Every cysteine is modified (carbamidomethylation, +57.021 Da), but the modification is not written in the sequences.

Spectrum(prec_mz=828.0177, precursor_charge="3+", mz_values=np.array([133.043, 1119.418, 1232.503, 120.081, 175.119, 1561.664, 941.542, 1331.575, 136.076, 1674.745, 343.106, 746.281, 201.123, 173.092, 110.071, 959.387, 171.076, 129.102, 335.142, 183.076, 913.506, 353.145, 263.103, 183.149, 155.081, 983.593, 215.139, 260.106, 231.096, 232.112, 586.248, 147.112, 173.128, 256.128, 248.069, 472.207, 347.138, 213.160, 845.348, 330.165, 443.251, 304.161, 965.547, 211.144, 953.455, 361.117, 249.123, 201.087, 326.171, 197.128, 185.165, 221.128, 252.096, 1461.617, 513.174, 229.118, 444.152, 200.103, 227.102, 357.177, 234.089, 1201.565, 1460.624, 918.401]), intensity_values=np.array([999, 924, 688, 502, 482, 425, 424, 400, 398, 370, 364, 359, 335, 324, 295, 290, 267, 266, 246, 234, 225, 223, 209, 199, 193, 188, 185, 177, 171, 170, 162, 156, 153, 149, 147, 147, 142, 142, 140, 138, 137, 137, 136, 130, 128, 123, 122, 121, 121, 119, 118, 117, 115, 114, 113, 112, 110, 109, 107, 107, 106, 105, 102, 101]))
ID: EACTSCVLTEVICNVCNHCR
Confidence in the match: 0.99
Modified residues: only the fixed ones | Molecular formula: C96H160N32O35S5 | Theoretical neutral mass: 2481.0327 Da | Share of listed intensity explained: 63% | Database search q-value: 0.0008 | Measured neutral mass: 2481.031 Da | Residues whose order the peaks leave open: E1-A2, T4-V7, H18-C19
What each peak is: immonium C(cam) 133.043, y8 1119.418, y9 1232.503, y1 175.119, y12 1561.664, y10 1331.575, y13 1674.745, b3-H2O 343.106, y5 746.281, int(EV-CO) 201.123, a2 173.092, immonium H 110.071, y7 959.387, b2-H2O 183.076, int(LT) 215.139, int(CV) 260.106, int(TE) 231.096, int(CV-CO) 232.112, y4 586.248, int(SC) 248.069, y3 472.207, int(SCV) 347.138, int(VL) 213.160, y6 845.348, int(TEV) 330.165, int(VLTE) 443.251, b3 361.117, b2 201.087, int(LT-H2O) 197.128, int(VL-CO) 185.165, y11 iso1 1461.617, int(EV) 229.118, b4-H2O 444.152, y11 1460.624

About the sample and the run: Species listed for the study: Spodoptera frugiperda and Trichoplusia ni. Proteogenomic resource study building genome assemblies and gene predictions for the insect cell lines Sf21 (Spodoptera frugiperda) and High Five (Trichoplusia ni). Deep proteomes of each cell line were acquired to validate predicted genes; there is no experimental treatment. The sample: strain: Sf21; material: cells; extract: tryptic peptides, high pH reversed-phase prefractionated; method: MaxQuant Andromeda peak list, HCD FTMS. Digestion was done with trypsin. Charge deconvolution was applied to those fragments whose charge was readable.